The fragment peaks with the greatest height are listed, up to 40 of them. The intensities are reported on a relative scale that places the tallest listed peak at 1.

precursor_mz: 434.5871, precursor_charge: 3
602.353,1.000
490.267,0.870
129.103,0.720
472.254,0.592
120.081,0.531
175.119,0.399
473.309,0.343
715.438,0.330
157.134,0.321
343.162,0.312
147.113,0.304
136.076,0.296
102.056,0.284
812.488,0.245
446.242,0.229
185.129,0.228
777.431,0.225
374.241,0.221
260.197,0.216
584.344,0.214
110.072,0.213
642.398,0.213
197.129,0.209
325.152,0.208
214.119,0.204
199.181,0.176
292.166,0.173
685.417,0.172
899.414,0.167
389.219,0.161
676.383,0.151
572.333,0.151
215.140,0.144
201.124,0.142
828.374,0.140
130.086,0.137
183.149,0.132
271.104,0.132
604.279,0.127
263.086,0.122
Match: KYPTPLEVNIK, 99%
Formula: C61H100N14O17
Calculated monoisotopic mass: 1300.7391 Da
Precursor error: +0.3 ppm
Explained intensity: 61%
Bond coverage: 9 of 10
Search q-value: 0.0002
Taxon: Trypanosoma brucei
Peak annotations:
- imm(E), 102.056
- y1-H2O, 129.103
- y1-NH3, 130.086
- imm(Y), 136.076
- y1, 147.113
- int. VN, 214.119
- y2, 260.197
- b2, 292.166
- int. EVN-H2O, 325.152
- int. EVN, 343.162
- y3, 374.241
- b3, 389.219
- b4-H2O, 472.254
- y4, 473.309
- b4, 490.267
- y5-H2O, 584.344
- y5, 602.353
- y6, 715.438
- y7, 812.488

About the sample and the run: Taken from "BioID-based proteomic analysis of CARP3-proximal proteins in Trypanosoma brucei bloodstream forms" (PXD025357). The material is from Trypanosoma brucei. Enzyme: trypsin. Recorded on Q Exactive. Multiply charged fragments may be listed at their singly charged m/z, since the data were charge-deconvoluted.